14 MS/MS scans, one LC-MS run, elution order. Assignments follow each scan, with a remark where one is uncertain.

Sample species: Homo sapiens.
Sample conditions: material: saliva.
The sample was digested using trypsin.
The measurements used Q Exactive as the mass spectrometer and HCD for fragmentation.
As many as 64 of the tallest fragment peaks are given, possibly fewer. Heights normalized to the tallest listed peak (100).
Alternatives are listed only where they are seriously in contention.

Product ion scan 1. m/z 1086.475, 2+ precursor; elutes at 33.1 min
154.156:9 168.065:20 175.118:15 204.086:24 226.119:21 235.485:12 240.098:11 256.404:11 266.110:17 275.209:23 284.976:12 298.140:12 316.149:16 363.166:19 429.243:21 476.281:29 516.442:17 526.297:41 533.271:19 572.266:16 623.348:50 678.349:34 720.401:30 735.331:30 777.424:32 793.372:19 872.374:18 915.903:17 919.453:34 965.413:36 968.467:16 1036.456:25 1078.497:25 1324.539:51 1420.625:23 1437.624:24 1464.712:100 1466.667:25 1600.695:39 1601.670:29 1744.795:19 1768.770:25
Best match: LSDAGQYLC(+57.02)QAGDDSN(+0.98)SNKK (highly likely) or LSDAGQYLC(+57.02)QAGDDSNSN(+0.98)KK (less likely)
Elemental formula: C87H138N26O37S
Matched intensity: 38%
Organism: Homo sapiens
Order not fixed by the main ion series: L1-D3, A4-Q6, C9-Q10, G12-D13, S15-N16, S17-N18
Peak identities, taking the likeliest candidate: 275.209 is y2; 298.140 is b3-H2O; 316.149 is b3; 476.281 is y4; 572.266 is b6; 678.349 is y6; 735.331 is b7; 793.372 is y7; 965.413 is y9; 1036.456 is y10; 1324.539 is y12; 1420.625 is y13-NH3; 1437.624 is y13; 1600.695 is y14; 1768.770 is y16-NH3

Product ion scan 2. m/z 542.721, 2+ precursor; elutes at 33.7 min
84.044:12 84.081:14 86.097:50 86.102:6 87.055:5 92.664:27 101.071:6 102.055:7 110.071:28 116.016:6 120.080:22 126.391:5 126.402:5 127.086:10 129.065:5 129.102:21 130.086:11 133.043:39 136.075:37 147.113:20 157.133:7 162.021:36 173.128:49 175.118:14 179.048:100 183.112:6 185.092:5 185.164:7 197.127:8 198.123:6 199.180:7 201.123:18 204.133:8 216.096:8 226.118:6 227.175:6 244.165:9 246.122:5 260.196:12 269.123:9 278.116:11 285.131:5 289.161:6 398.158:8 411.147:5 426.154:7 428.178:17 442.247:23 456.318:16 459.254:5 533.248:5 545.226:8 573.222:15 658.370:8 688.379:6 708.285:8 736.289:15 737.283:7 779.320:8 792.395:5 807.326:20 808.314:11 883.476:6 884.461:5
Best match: AGC(+57.02)HFYAVC(+57.02) (almost certain)
Elemental formula: C47H65N13O13S2
Matched intensity: 37%
Organism: Homo sapiens
Order not fixed by the main ion series: A1-G2, C3-H4
Peak identities: 101.071 is a2; 110.071 is immonium H; 120.080 is immonium F; 129.065 is b2; 133.043 is immonium C(cam); 136.075 is immonium Y; 179.048 is y1; 278.116 is y2; 398.158 is a4; 426.154 is b4; 545.226 is a5; 573.222 is b5; 708.285 is a6; 736.289 is b6; 807.326 is b7

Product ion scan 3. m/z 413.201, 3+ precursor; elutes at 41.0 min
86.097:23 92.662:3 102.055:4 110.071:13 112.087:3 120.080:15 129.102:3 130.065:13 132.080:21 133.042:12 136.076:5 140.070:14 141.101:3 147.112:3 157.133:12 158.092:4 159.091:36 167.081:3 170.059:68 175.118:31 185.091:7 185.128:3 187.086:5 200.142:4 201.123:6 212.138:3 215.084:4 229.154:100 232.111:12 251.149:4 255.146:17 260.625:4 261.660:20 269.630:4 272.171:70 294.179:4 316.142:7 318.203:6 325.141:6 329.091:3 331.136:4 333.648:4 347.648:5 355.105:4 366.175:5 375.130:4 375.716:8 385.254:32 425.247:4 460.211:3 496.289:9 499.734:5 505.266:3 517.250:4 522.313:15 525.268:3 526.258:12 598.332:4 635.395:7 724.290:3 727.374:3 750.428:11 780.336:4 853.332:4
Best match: unknown

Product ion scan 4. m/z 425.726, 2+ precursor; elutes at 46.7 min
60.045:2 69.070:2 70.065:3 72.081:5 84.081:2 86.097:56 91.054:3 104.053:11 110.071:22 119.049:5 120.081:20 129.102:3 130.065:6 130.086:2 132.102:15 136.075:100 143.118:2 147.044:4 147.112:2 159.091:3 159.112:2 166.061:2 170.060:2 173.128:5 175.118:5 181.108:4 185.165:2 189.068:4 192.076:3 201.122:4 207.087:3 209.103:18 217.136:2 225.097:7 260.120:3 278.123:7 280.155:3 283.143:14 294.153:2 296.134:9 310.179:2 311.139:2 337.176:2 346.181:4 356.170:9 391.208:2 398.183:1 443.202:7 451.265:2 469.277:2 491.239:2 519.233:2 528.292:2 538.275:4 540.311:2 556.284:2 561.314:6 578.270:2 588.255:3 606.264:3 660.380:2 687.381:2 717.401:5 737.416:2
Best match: YFAHSIL (highly likely)
Elemental formula: C42H59N9O10
Matched intensity: 75%
Order not fixed by the main ion series: none
Peak identities: 60.045 is immonium S; 86.097 is immonium L/I; 110.071 is immonium H; 120.081 is immonium F; 132.102 is y1; 136.075 is immonium Y; 173.128 is int SI-CO; 181.108 is int AH-CO; 201.122 is int SI; 207.087 is int HS-H2O; 209.103 is int AH; 225.097 is int HS; 260.120 is b4 2+; 278.123 is int AHS-H2O; 283.143 is a2; 296.134 is int AHS; 311.139 is b2; 356.170 is int FAH; 443.202 is int FAHS; 451.265 is y4-H2O; 469.277 is y4; 491.239 is a4; 519.233 is b4; 540.311 is y5; 578.270 is a5; 588.255 is b5-H2O; 606.264 is b5; 687.381 is y6

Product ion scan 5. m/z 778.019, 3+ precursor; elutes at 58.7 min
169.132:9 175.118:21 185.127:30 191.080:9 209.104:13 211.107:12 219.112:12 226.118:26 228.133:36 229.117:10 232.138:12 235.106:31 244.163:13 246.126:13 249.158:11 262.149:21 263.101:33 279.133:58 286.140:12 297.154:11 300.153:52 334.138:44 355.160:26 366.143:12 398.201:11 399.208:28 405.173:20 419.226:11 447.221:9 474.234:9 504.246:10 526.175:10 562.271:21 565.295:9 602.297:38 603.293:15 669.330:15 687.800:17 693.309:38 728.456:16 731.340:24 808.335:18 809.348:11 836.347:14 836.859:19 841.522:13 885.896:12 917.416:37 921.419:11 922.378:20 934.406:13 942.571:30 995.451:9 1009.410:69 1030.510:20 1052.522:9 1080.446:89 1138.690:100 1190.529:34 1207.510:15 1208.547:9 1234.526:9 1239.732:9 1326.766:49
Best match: unknown

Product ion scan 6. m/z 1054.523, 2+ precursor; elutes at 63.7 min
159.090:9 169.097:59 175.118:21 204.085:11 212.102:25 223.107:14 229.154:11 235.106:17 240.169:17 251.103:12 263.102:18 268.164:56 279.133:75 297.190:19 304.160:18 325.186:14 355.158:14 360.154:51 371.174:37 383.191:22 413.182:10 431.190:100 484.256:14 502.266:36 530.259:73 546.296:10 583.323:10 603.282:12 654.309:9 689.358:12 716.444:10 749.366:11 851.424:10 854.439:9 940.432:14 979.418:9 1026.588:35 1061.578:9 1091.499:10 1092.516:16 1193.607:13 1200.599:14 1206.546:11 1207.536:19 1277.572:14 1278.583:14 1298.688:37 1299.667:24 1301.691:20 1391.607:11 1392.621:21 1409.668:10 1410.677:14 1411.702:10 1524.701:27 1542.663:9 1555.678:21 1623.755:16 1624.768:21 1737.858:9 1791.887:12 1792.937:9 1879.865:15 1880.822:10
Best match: C(+57.02)PLLVDSEGWVKAQYEGR picked at isotope +1 (highly likely)
Elemental formula: C93H143N25O29S
Matched intensity: 17%
Organism: Homo sapiens
Order not fixed by the main ion series: C1-L3, S7-E8, G9-V11, K12-G17
Peak identities: 159.090 is immonium W; 175.118 is y1; 371.174 is b3; 484.256 is b4; 583.323 is b5; 851.424 is y7; 1193.607 is y10; 1392.621 is y12-NH3; 1409.668 is y12; 1410.677 is y12 isotope; 1524.701 is y13; 1623.755 is y14; 1624.768 is y14 isotope

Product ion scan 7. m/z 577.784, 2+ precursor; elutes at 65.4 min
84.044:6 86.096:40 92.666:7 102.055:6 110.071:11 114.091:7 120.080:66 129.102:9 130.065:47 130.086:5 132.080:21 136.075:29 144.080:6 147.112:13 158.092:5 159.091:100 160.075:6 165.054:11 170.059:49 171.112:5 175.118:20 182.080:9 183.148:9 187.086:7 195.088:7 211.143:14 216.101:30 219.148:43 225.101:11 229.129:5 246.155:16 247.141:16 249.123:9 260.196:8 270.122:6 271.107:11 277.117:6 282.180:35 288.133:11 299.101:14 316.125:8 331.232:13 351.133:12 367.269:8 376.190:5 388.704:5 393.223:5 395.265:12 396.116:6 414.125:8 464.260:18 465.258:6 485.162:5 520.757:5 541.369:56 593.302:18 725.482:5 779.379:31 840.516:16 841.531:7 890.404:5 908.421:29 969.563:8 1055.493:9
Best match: VFEWEAFAR (almost certain)
Elemental formula: C56H75N13O14
Matched intensity: 39%
Organism: Homo sapiens
Order not fixed by the main ion series: none
Peak identities: 84.044 is immonium E-H2O; 102.055 is immonium E; 120.080 is immonium F; 158.092 is y1-NH3; 159.091 is immonium W; 175.118 is y1; 219.148 is a2; 229.129 is y2-NH3; 246.155 is y2; 247.141 is b2; 393.223 is y3; 464.260 is y4; 593.302 is y5; 779.379 is y6; 890.404 is y7-H2O; 908.421 is y7; 1055.493 is y8

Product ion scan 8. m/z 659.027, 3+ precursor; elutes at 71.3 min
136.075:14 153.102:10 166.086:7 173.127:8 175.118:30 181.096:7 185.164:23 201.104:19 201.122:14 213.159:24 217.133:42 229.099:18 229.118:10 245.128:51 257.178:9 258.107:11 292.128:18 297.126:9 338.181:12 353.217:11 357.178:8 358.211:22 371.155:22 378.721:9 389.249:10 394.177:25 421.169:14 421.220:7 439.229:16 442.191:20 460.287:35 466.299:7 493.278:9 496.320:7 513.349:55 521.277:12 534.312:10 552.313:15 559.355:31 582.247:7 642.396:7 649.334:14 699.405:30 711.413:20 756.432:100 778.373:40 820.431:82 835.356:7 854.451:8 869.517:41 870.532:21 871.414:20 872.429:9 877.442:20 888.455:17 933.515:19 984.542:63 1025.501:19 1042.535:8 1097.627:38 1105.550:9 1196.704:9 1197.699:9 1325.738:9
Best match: KHMVFLGGAVLADIMKDK picked at isotope +2 (less likely)
Peak identities: 378.721 is b6 2+; 521.277 is y4; 552.313 is y10 2+; 756.432 is b6; 820.431 is y7; 854.451 is y16 2+; 933.515 is y8

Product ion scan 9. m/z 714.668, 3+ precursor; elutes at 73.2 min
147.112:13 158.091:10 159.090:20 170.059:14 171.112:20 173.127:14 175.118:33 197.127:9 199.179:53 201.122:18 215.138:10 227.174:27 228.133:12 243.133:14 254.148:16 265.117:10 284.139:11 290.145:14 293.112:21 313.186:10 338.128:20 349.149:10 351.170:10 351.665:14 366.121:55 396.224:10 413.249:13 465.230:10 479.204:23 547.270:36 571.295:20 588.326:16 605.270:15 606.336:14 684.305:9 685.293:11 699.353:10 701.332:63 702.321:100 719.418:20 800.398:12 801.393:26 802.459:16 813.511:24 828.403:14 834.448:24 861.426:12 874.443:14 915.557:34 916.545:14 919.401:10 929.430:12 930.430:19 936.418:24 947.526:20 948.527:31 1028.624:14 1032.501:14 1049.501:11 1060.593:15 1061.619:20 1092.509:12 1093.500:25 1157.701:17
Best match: K(+43.01)QLC(+57.02)SFEIYEVPWEDR (more likely than not) or (+43.01)-KQLC(+57.02)SFEIYEVPWEDR (less likely)
Organism: Homo sapiens
Peak identities, taking the likeliest candidate: 158.091 is y1-NH3; 159.090 is immonium W; 175.118 is y1; 290.145 is y2; 351.665 is y5 2+; 396.224 is b3-NH3; 413.249 is b3; 605.270 is y4; 684.305 is y5-H2O; 685.293 is y5-NH3; 702.321 is y5; 801.393 is y6; 919.401 is b7-NH3; 930.430 is y7; 936.418 is b7; 1032.501 is b8-NH3; 1049.501 is b8; 1093.500 is y8

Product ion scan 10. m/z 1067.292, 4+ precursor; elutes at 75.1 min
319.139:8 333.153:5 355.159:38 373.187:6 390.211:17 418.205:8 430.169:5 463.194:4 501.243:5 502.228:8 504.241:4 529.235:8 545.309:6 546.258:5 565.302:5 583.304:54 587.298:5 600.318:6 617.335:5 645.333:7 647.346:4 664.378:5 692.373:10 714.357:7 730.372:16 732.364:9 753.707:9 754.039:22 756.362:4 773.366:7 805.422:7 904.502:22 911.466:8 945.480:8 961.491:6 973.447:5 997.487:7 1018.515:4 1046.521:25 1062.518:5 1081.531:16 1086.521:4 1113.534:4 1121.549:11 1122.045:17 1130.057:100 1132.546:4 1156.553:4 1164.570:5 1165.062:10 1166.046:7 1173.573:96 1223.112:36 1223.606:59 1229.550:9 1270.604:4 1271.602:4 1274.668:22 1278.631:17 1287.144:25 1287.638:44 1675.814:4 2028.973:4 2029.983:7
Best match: IAPFEEQMRGLMAQTPSLEVVFLYTGLEGAPASPDNQTR picked at isotope +2 (less likely) or ILDFHPVTMATFTMTLARVC(+57.02)LC(+57.02)PMIIGRGNDQVAISSK picked at isotope +2 (less likely)
Peak identities, taking the likeliest candidate: 501.243 is y4-NH3; 1018.515 is y19 2+; 1062.518 is prec-NH3 4+; 1113.534 is y11; 1132.546 is y21 2+; 1164.570 is b21 2+; 1165.062 is b21 2+ isotope; 1223.606 is y23-H2O 2+

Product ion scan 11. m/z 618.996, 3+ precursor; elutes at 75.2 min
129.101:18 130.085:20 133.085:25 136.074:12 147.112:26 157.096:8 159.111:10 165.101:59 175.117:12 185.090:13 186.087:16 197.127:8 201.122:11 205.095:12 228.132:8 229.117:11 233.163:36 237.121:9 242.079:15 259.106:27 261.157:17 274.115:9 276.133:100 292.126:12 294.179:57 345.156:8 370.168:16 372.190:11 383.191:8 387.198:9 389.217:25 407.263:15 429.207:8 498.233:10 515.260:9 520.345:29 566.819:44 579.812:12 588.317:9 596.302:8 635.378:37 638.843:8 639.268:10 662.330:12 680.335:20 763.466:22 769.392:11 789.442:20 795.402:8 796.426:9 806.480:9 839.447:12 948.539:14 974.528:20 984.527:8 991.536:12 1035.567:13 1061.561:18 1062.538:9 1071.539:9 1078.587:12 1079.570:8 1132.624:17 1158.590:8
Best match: no peptide assigned

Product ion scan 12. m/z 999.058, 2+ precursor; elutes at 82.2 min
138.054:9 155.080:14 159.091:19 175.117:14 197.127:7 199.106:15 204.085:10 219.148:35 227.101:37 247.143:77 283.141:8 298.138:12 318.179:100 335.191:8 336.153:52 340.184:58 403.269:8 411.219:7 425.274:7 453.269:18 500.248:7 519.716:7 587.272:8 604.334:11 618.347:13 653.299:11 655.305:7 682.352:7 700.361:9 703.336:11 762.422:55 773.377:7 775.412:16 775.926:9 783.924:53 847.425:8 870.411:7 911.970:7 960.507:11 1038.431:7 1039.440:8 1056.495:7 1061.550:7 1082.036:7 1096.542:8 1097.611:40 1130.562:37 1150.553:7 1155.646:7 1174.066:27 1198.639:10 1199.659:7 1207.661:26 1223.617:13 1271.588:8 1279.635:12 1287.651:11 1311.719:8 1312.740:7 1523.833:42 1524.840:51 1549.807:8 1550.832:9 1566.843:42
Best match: unknown

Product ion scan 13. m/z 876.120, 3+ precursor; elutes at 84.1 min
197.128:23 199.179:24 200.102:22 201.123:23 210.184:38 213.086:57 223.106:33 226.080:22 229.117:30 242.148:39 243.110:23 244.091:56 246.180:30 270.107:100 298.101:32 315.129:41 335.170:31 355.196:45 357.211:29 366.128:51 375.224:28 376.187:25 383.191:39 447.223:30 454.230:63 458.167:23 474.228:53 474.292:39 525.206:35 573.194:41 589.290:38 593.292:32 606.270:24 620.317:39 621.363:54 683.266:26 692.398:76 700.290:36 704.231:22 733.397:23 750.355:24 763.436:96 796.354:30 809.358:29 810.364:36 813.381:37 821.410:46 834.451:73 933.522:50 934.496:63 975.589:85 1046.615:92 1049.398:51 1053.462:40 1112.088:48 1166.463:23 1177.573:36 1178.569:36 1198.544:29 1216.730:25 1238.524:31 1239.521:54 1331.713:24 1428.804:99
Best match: YK(+43.01)SYDIAQDAPDGLAVLAAFVEVK (highly likely)
Elemental formula: C120H184N28O38
Matched intensity: 46%
Organism: Homo sapiens
Order not fixed by the main ion series: Y1-K2, S3-D5, A7-A10, P11-D12, G13-L14, V16-L17, V23-K24
Peak identities: 242.148 is int GLA; 246.180 is y2; 270.107 is int PDG; 315.129 is int AQD; 335.170 is b2; 357.211 is y3-H2O; 366.128 is int SYD; 375.224 is y3; 376.187 is int FVE; 383.191 is int PDGL; 447.223 is int AFVE; 454.230 is int PDGLA; 474.292 is y4; 621.363 is y5; 683.266 is b5-NH3; 692.398 is y6; 700.290 is b5; 763.436 is y7; 796.354 is b6-NH3; 813.381 is b6; 975.589 is y9; 1046.615 is y10; 1198.544 is b10; 1216.730 is y12; 1428.804 is y14

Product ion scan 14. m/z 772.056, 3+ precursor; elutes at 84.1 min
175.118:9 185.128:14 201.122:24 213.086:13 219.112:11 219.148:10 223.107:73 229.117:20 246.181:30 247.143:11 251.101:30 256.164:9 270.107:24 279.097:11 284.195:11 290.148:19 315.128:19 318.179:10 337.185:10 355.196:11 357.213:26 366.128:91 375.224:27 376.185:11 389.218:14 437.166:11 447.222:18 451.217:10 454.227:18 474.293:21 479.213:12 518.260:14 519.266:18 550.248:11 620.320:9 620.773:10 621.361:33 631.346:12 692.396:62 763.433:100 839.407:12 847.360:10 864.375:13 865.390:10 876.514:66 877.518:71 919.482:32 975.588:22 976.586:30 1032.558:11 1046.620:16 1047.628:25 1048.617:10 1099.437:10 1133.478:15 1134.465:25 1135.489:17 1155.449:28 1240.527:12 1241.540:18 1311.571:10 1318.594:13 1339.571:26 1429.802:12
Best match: SYDIAQDAPDGLAVLAAFVEVK and a sodium ion in place of a proton (+21.982 Da), position not fixed by the fragments (highly likely)
Organism: Homo sapiens
Peak identities: 185.128 is int IA; 201.122 is int DI-CO; 213.086 is int PD; 219.112 is int AF; 219.148 is int FV-CO; 223.107 is a2; 229.117 is int DI; 246.181 is y2; 247.143 is int FV; 251.101 is b2; 256.164 is int LAA; 270.107 is int PDG; 279.097 is int YD; 284.195 is int LAV; 290.148 is int AAF; 318.179 is int AFV; 357.213 is y3-H2O; 366.128 is b3; 375.224 is y3; 376.185 is int FVE; 389.218 is int AAFV; 447.222 is int AFVE; 451.217 is a4; 454.227 is int PDGLA; 474.293 is y4; 479.213 is b4; 550.248 is b5; 621.361 is y5; 692.396 is y6; 763.433 is y7; 876.514 is y8; 877.518 is y8 isotope; 975.588 is y9; 1046.620 is y10; 1155.449 is b11; 1311.571 is a13; 1339.571 is b13